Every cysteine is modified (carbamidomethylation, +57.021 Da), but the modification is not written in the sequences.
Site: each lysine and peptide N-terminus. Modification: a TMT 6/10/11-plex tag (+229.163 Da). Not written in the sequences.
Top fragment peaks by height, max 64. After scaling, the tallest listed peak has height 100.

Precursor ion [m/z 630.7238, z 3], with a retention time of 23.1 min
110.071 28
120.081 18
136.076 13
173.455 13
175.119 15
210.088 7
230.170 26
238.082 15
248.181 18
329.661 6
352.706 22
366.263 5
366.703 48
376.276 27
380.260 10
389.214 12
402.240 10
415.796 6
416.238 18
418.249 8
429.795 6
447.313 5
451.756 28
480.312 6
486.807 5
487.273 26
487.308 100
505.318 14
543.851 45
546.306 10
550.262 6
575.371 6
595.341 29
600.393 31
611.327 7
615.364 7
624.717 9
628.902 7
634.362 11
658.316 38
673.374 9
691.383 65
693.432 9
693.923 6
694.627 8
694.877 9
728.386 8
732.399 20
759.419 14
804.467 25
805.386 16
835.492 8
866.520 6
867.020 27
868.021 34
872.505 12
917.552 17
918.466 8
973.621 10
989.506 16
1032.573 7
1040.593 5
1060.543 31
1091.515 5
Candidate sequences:
1. KATVN(+0.98)LLGEEK - 0.99
PTMs: deamidation on N5
Calculated monoisotopic mass: 1889.1442 Da
Error: +2.8 ppm
Share of listed intensity explained: 37%
Cleavages seen: 8 of 10
Neutral mass: 1889.150 Da
Fragment assignments:
376.276 → y1
505.318 → y2
634.362 → y3
691.383 → y4
804.467 → y5
917.552 → y6
1032.573 → y7
380.260 → b3^2+
429.795 → b4^2+
487.308 → b5^2+
543.851 → b6^2+
600.393 → b7^2+
628.902 → b8^2+
673.374 → y4-H2O
624.717 → p-H2O^3+
230.170 → cleaved tag

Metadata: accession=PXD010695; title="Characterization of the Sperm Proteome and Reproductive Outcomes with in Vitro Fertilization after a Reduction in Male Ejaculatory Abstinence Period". Biological source: Homo sapiens. Sample conditions: material: sperm from semen; clinical group: normal. The enzyme used for digestion was trypsin. Note that the data were acquired on Orbitrap Fusion with HCD fragmentation.